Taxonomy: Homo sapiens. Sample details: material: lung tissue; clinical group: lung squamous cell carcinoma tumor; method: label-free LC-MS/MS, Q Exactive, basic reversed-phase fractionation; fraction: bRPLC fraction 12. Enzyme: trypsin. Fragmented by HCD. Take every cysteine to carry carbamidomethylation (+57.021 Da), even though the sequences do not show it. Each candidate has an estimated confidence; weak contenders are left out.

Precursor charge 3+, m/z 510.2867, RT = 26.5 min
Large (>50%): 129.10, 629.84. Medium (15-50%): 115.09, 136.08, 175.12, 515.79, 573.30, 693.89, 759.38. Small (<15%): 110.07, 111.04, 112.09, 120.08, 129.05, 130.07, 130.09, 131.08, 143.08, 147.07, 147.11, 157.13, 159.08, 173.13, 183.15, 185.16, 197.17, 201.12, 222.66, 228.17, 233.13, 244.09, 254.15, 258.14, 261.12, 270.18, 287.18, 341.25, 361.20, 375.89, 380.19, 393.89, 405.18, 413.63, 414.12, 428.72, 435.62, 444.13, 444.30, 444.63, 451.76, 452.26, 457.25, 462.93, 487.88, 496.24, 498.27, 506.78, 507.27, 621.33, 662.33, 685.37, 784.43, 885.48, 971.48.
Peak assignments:
- 175.12: y1
- 444.30: y3
- 222.66: y3 2+
- 287.18: y4 2+
- 451.76: y7 2+
- 515.79: y8 2+
- 573.30: y9 2+
- 629.84: y10 2+
- 693.89: y11 2+
- 462.93: y11 3+
- 143.08: b1
- 685.37: y5-NH3
- 784.43: y6-NH3
- 885.48: y7-NH3
- 506.78: y8-H2O 2+
- 507.27: y8-NH3 2+
- 621.33: y10-NH3 2+
- 254.15: b2-NH3
- 115.09: a1
- 173.13: internal TV-CO
- 201.12: internal TV
- 244.09: internal DQ
- 112.09: immonium R-NH3
Possible peptides:
1. [+43.0058]-VKIDQTVEELRR (near certain, 99%)
Mods: carbamylation on the N-terminus | Molecular formula: C64H113N21O22 | Calculated monoisotopic mass: 1527.8369 Da | Backbone bonds with an ion: 8 of 11 | Taxon: Homo sapiens